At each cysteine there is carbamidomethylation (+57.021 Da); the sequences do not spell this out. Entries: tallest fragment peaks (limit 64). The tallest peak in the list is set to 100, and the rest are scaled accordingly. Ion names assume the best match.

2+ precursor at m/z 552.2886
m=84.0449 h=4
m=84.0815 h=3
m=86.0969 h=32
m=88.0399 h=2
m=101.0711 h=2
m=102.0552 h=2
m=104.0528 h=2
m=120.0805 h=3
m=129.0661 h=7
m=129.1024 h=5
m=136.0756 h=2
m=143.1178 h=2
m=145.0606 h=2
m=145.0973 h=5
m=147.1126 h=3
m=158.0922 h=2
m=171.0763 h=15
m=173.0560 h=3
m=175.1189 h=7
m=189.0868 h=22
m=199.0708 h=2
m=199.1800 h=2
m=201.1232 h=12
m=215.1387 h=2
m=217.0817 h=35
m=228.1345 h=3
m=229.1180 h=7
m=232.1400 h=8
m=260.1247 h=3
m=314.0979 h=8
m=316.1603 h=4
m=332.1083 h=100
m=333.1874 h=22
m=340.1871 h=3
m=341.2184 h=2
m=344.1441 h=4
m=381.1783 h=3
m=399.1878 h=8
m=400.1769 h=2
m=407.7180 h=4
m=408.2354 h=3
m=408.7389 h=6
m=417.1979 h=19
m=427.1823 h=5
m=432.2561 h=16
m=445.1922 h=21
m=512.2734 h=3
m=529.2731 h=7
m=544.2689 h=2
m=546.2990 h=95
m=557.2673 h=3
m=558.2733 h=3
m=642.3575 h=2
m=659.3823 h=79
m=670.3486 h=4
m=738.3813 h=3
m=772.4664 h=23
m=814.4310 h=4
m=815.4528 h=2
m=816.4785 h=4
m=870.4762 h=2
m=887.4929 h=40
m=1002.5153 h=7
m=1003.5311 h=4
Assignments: 332.1083 [b3], 546.2990 [y5], 659.3823 [y6], 887.4929 [y8], 217.0817 [b2], 86.0969 [immonium L/I], 772.4664 [y7], 333.1874 [y3], 189.0868 [a2], 445.1922 [b4], 417.1979 [a4], 432.2561 [y4], 201.1232 [int. VT], 232.1400 [y2], 314.0979 [b3-H2O], 229.1180 [int. DL], 175.1189 [y1], 529.2731 [y5-NH3], 1002.5153 [y9], 427.1823 [b4-H2O], 316.1603 [y3-NH3], 344.1441 [int. DDL], 228.1345 [int. IN], 558.2733 [b5], 341.2184 [int. LIN], 642.3575 [y6-NH3], 158.0922 [y1-NH3], 88.0399 [immonium D], 199.0708 [b2-H2O]
ID: TDDLINVTGR [near certain, 99%]
Modified residues: none; Mass error: +0.7 ppm; Matched intensity: 83%; Bond coverage: 9 of 9; Protein: Lariat debranching enzyme (DBR1, Q9UK59); Taxon: Homo sapiens

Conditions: In terms of species, the sample is from Homo sapiens. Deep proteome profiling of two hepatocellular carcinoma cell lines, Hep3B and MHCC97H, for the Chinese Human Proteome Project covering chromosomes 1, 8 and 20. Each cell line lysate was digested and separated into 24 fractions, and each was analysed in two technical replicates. Sample details: run type: fraction series; strain: Hep3B; material: cells; health: hepatocellular carcinoma; method: Q Exactive, data-dependent LC-MS/MS; fraction: fraction 23. The data were collected using HCD fragmentation.